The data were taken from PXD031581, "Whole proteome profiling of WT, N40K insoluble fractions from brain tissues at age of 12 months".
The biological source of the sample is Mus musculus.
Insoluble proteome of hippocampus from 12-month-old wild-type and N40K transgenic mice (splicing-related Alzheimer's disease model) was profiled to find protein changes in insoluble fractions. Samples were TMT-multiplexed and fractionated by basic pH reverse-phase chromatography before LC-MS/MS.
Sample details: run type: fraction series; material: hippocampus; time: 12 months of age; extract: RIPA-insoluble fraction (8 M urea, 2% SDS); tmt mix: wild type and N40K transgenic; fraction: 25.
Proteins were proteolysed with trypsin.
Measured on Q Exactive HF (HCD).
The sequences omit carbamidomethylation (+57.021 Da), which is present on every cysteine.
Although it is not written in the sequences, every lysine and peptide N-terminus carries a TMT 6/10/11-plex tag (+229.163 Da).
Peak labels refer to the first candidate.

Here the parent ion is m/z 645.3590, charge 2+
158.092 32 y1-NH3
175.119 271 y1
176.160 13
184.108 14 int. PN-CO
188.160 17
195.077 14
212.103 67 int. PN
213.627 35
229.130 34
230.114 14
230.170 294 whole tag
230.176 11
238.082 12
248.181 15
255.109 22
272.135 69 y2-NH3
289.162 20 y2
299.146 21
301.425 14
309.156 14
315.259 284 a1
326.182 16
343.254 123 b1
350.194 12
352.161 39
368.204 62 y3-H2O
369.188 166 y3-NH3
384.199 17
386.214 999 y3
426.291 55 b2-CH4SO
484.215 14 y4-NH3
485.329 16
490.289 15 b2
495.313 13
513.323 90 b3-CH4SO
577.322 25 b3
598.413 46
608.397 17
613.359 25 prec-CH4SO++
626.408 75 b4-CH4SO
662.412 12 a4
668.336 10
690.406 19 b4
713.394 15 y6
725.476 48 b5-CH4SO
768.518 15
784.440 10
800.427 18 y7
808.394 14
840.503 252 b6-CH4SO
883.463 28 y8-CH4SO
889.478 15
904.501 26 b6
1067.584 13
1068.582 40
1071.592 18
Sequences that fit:
  IM(+15.99)SIVDPNR, secure
Modifications: oxidation on M2
Formula: C52[13C]4H97N14[15N]O17S
Theoretical neutral mass: 1288.7012 Da
Share of listed intensity explained: 85%
Cleavages seen: 7 of 8
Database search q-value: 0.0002
Protein: Alpha-actinin-1 (Actn1, Q7TPR4)
Protein's organism: Mus musculus
Precursor neutral mass: 1288.703 Da
Order not fixed by the main ion series: V5-D6